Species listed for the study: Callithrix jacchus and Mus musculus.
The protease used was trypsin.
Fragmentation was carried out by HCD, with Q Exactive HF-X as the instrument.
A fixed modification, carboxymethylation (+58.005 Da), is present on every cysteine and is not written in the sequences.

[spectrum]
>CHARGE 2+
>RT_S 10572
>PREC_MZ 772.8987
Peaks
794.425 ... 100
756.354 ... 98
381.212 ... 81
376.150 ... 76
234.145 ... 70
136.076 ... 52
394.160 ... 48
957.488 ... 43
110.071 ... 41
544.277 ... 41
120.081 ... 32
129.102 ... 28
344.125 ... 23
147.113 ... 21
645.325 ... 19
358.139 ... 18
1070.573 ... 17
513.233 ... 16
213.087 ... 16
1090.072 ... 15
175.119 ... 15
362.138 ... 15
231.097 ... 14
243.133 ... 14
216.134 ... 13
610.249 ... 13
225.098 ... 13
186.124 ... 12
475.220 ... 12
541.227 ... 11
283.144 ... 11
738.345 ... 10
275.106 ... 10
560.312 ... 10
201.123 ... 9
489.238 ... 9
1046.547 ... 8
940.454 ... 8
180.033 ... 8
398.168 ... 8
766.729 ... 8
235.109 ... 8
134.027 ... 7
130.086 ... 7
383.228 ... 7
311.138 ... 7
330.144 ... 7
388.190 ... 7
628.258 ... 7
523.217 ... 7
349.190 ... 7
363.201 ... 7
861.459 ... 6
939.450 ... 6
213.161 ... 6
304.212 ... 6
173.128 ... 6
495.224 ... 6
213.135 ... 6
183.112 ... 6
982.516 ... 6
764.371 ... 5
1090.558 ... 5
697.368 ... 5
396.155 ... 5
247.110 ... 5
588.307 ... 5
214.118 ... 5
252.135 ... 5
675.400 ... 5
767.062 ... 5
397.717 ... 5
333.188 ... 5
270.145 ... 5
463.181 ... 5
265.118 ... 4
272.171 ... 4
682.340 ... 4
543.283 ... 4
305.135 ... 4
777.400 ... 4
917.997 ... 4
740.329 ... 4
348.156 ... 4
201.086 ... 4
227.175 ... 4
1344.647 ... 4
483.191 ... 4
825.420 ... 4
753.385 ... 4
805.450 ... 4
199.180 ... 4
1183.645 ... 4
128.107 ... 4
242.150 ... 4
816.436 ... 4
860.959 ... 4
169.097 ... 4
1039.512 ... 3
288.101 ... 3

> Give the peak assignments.
- y1+, 175.12
- y3+, 333.19
- y5+, 560.31
- y6+, 697.37
- y6++, 349.19
- y7+, 794.43
- y7++, 397.72
- y8+, 957.49
- y9+, 1070.57
- b2+, 201.12
- b3+, 362.14
- b4+, 475.22
- b5+, 588.31
- y5-NH3+, 543.28
- y7-NH3+, 777.40
- y8-NH3+, 940.45
- b2-H2O+, 183.11
- b3-H2O+, 344.13
- a2+, 173.13
- CLL internal, 388.19
- TCLL internal, 489.24
- Imm-H, 110.07
- Imm-Y, 136.08

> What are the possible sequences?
{"VTCLLYPHQVSAR": "99%"}